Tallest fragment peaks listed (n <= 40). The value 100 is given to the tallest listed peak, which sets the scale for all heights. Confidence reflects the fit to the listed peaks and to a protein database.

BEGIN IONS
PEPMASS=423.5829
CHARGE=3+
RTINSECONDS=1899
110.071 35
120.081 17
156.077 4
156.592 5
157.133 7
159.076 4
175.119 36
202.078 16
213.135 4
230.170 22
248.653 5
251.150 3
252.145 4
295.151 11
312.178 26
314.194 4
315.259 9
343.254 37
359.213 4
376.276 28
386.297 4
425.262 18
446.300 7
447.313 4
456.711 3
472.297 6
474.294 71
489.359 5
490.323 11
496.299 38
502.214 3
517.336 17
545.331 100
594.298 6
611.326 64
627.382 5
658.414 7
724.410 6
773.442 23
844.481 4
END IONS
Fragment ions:
175.119 → y(1)
312.178 → y(2)
156.592 → y(2)^2+
425.262 → y(3)
213.135 → y(3)^2+
496.299 → y(4)
248.653 → y(4)^2+
611.326 → y(5)
724.410 → y(6)
343.254 → b(1)
474.294 → b(2)
545.331 → b(3)
658.414 → b(4)
773.442 → b(5)
844.481 → b(6)
295.151 → y(2)-17
594.298 → y(5)-17
315.259 → a(1)
446.300 → a(2)
517.336 → a(3)
251.150 → LH internal
110.071 → imm H
230.170 → intact tag
Rank 1: (+229.16)-LMAIDALHR - 99%
Mods: a TMT 6/10/11-plex tag on the N-terminus
Precursor mass error: -0.4 ppm
Matched intensity: 81%
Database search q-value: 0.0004
Measured neutral mass: 1267.727 Da
Termini: one end was not made by the enzyme
Stretches of unproven order: none

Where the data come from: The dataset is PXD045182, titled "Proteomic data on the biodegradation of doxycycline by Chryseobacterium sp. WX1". Taxonomy: Chryseobacterium sp. P567. Experimental condition: strain: WX1; material: cells; time: 24 h; medium: doxycycline degradation medium. Proteins were subjected to digestion with trypsin. Instrument: Orbitrap Exploris 480; fragmentation: HCD.